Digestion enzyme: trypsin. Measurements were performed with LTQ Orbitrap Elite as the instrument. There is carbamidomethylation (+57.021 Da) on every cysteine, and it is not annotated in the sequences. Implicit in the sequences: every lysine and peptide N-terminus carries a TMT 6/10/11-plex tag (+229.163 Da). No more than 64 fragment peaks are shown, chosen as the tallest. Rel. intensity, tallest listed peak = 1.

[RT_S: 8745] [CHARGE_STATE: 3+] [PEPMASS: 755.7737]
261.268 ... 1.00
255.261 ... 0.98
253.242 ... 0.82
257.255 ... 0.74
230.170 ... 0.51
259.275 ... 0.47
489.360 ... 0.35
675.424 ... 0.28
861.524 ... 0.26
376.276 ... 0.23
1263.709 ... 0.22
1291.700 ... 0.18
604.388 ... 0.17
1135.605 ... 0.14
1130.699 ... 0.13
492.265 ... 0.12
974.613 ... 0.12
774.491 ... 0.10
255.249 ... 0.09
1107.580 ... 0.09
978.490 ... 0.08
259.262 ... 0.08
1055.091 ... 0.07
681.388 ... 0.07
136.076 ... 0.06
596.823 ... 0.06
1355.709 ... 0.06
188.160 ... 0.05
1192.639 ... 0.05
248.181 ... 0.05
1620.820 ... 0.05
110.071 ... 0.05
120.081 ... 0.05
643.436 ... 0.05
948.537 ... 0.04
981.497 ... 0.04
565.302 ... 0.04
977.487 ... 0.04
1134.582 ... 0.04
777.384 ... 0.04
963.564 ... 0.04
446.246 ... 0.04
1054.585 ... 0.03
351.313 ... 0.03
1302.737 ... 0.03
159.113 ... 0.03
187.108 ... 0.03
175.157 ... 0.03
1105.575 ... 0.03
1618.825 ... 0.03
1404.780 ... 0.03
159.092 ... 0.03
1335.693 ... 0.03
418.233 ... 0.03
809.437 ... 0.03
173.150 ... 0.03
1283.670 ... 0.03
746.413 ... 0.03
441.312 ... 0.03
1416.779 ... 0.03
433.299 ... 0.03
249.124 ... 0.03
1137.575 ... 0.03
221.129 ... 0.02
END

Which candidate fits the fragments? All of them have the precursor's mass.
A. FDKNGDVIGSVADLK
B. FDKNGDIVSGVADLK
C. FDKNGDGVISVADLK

Answer: C, FDKNGDGVISVADLK. b and y ions matched in the spectrum: 14 for A, 12 for B and 18 for C.

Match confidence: 0.99
Identified fragments:
mz,ion
120.081,imm(F)
230.170,tag ion
376.276,y1
489.360,y2
492.265,b2
596.823,b7^2
604.388,y3
675.424,y4
746.413,b10^2
774.491,y5
861.524,y6
963.564,b4
974.613,y7
1130.699,y9
1135.605,b6
1192.639,b7
1263.709,a8
1291.700,b8
1302.737,y11
1404.780,b9
1416.779,y12